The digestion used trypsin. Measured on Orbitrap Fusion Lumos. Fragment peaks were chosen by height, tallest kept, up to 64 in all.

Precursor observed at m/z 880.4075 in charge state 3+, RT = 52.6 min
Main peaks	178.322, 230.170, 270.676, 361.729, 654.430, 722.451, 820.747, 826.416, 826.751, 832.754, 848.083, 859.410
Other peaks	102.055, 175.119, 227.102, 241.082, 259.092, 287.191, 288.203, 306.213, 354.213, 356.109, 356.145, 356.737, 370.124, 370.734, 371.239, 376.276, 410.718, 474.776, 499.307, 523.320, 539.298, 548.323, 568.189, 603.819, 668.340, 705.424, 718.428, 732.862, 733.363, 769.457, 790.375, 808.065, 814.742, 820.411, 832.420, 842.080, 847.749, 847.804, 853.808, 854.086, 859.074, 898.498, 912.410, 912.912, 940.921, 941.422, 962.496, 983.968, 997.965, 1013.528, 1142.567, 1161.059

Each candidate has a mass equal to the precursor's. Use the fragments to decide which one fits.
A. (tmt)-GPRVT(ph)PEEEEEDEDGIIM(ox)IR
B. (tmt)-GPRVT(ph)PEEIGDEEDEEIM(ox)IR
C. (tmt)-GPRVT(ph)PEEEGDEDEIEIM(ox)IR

(tmt)-GPRVT(ph)PEEEEEDEDGIIM(ox)IR, labeled A. Counting the matched b and y ions gives 8 for A, 6 for B and 6 for C.

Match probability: 99%
Matched peaks: imm. E at 102.055 | y1 at 175.119 | cleaved tag at 230.170 | b3++ at 270.676 | b1 at 287.191 | y2 at 288.203 | int. PEE at 356.145 | b5-H3PO4++ at 361.729 | y3-CH4SO at 371.239 | b5++ at 410.718 | b7-H3PO4++ at 474.776 | b3-NH3 at 523.320 | b8-H3PO4++ at 539.298 | y4 at 548.323 | b9-H3PO4++ at 603.819 | y6-CH4SO at 654.430 | b10-H3PO4++ at 668.340 | y6 at 718.428 | b5-H3PO4 at 722.451 | b11-H3PO4++ at 732.862 | b11-H3PO4++ M+1 at 733.363 | y7-CH4SO at 769.457 | b12-H3PO4++ at 790.375 | precursor-H3PO4+++ at 847.749 | precursor-CH4SO+++ at 859.074 | y8-CH4SO at 898.498 | b14-H3PO4++ at 912.410 | b14-H3PO4++ M+1 at 912.912 | b15-H3PO4++ at 940.921 | b15-H3PO4++ M+1 at 941.422 | y8 at 962.496 | y9-CH4SO at 1013.528 | y10-CH4SO at 1142.567